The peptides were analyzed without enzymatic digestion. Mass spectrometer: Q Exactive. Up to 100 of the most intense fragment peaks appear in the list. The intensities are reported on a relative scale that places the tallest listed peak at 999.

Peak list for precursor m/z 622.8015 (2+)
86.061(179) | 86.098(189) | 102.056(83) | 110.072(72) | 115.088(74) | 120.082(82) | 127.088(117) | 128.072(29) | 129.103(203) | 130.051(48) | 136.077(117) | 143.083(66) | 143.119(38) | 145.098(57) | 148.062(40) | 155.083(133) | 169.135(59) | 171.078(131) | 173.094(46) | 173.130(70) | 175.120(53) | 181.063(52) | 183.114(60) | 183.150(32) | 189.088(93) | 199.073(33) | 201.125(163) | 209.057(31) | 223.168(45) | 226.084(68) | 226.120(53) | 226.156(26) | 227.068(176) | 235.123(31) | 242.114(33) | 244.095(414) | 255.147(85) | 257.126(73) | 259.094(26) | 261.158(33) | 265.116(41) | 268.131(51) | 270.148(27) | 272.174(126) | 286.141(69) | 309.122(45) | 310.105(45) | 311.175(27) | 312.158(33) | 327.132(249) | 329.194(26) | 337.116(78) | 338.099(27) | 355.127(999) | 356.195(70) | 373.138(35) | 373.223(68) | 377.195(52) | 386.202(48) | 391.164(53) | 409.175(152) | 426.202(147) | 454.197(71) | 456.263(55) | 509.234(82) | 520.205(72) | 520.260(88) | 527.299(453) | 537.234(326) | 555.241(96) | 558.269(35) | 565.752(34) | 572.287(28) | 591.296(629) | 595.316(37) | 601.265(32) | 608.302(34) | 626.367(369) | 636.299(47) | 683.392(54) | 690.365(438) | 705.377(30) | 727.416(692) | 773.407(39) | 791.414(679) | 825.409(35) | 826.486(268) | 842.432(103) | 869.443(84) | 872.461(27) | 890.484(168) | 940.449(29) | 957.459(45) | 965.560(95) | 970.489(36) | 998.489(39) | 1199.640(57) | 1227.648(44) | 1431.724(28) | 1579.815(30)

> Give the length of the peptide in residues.
It has 11 residues.

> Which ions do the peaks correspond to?
| m/z | ion |
|---|---|
| 175.12 | y1 |
| 272.17 | y2 |
| 373.22 | y3 |
| 520.26 | y4 |
| 591.30 | y5 |
| 690.37 | y6 |
| 791.41 | y7 |
| 890.48 | y8 |
| 227.07 | b2 |
| 355.13 | b3 |
| 454.20 | b4 |
| 555.24 | b5 |
| 255.15 | y2-NH3 |
| 356.20 | y3-NH3 |
| 456.26 | y4-CH4SO |
| 527.30 | y5-CH4SO |
| 626.37 | y6-CH4SO |
| 727.42 | y7-CH4SO |
| 773.41 | y7-H2O |
| 826.49 | y8-CH4SO |
| 209.06 | b2-H2O |
| 337.12 | b3-H2O |
| 338.10 | b3-NH3 |
| 537.23 | b5-H2O |
| 636.30 | b6-H2O |
| 199.07 | a2 |
| 327.13 | a3 |
| 426.20 | a4 |
| 173.13 | VT-CO internal |
| 183.11 | VT-H2O internal |
| 201.13 | VT internal |
| 244.10 | DQ internal |

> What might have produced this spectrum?
(pyro)-QDQVTVAM(ox)TPR
Confidence: 0.99
Lower-ranked matches: nothing close

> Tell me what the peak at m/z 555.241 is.
What appears at m/z 555.241 is b5, namely the first 5 residues (QDQVT), charge 1+.

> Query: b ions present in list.
b2, b3, b4 and b5.

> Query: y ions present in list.
y1, y2, y3, y4, y5, y6, y7 and y8.